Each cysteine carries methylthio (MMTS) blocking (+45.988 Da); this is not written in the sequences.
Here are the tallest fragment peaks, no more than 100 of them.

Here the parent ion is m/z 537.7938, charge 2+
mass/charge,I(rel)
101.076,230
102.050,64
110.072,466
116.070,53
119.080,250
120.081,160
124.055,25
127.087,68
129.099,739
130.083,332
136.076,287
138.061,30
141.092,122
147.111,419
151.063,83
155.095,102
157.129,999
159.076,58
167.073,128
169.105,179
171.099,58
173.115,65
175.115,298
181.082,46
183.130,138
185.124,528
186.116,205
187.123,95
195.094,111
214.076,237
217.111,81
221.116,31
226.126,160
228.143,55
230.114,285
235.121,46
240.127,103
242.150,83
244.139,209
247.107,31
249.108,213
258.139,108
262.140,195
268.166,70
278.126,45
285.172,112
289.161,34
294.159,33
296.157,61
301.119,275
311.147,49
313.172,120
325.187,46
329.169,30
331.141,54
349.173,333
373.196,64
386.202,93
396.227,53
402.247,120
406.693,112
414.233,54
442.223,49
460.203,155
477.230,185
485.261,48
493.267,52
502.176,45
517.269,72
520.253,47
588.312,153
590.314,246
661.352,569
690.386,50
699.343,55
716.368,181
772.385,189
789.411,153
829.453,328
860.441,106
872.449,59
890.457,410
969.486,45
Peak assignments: 147.11 = y(1)+, 262.14 = y(2)+, 268.17 = b(3)-H2O+, 349.17 = y(3)+, 386.20 = y(7)-H2O++, 396.23 = b(4)-H2O+, 414.23 = b(4)+, 460.20 = y(4)-NH3+, 477.23 = y(4)+, 493.27 = y(9)-H2O++, 590.31 = y(5)+, 661.35 = y(6)+, 772.39 = y(7)-NH3+, 789.41 = y(7)+, 872.45 = y(8)-H2O+, 890.46 = y(8)+
Proposed sequence: ALTQALQSDK
Estimated probability: 0.99
Mods: none
Error: +1.3 ppm
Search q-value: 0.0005
Measured neutral mass: 1073.573 Da

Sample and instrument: Species sampled: Campylobacter jejuni subsp. jejuni 81116. Periplasmic extracts (TSE osmotic shock), TCA precipitation, TCEP reduction, MMTS blocking, trypsin digestion, Oasis SPE; nanoAcquity UPLC BEH C18 (160 min ACN gradient) coupled to Q Exactive; pooled samples also measured in three m/z ranges. The sample: strain: 81116; genome: CP000814; material: cells; extract: periplasmic proteins (osmotic shock, TCA precipitation); medium: BHI with 5% fetal bovine serum; time: 16-18 h; setting: microaerobic, 37 °C. Digested with trypsin. These spectra were measured on Q Exactive.